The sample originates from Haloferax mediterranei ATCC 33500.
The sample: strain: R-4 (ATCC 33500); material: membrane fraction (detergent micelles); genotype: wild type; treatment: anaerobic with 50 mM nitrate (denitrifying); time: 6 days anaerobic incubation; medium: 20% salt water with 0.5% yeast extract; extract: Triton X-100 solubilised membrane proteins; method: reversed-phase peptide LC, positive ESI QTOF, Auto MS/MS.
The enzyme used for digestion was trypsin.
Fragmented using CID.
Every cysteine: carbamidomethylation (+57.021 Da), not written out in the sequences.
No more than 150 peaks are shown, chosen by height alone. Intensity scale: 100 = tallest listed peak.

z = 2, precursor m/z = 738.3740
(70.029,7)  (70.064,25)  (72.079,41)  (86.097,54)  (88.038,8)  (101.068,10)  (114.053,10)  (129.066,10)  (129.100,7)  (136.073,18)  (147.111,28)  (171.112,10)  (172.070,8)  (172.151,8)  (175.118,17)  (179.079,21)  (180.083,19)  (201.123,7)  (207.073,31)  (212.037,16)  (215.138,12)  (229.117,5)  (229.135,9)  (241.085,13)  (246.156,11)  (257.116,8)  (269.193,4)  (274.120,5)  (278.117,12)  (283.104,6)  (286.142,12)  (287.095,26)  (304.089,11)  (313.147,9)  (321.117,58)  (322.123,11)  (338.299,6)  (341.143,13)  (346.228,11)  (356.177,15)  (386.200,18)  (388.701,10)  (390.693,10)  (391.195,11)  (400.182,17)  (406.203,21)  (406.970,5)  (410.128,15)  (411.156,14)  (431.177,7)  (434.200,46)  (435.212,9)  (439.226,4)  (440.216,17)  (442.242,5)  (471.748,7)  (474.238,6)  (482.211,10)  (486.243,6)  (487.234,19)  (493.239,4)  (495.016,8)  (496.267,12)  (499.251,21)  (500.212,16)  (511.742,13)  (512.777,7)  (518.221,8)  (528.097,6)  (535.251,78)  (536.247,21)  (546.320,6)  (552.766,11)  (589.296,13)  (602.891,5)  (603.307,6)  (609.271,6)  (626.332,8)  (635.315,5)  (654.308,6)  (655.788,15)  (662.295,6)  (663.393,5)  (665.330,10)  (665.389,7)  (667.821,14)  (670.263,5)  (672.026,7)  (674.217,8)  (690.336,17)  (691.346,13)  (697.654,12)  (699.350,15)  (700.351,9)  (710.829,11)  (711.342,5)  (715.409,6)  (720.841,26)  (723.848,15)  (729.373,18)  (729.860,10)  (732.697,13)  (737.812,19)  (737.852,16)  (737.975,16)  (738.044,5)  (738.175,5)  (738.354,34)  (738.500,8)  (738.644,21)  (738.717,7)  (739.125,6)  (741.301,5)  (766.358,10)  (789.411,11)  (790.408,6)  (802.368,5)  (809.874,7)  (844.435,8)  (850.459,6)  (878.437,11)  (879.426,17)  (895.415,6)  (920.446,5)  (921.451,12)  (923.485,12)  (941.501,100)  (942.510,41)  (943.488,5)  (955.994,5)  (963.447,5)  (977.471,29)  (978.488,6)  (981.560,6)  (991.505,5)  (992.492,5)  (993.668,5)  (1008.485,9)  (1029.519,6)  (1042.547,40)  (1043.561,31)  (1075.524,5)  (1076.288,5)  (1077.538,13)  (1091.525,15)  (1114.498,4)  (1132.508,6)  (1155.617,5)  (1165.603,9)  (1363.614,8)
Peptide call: (+43.01)-YNLTPEIQEGIR (90%)
Modifications: carbamylation on the N-terminus
Molecular formula: C64H102N18O22
Theoretical neutral mass: 1474.7416 Da
Error: -5.5 ppm
Explained intensity: 33%
Cleavages seen: 7 of 11
Residues whose order the peaks leave open: I7-I11
Ion assignments: P immonium 70.064; L/I immonium 86.097; Y immonium 136.073; y1 175.118; a1 179.079; b1 207.073; b2-NH3 304.089; b2 321.117; b2 isotope 322.123; a3 406.203; b3 434.200; y9-H2O²⁺ 512.777; b4-NH3 518.221; b4 535.251; y11-H2O²⁺ 626.332; internal PEIQEG 654.308; y6 715.409; parent-H2O²⁺ 729.373; parent-NH3²⁺ 729.860; y7 844.435; y8-H2O 923.485; y8 941.501; y8 isotope 942.510; y9 1042.547; b9-NH3 1114.498; y10 1155.617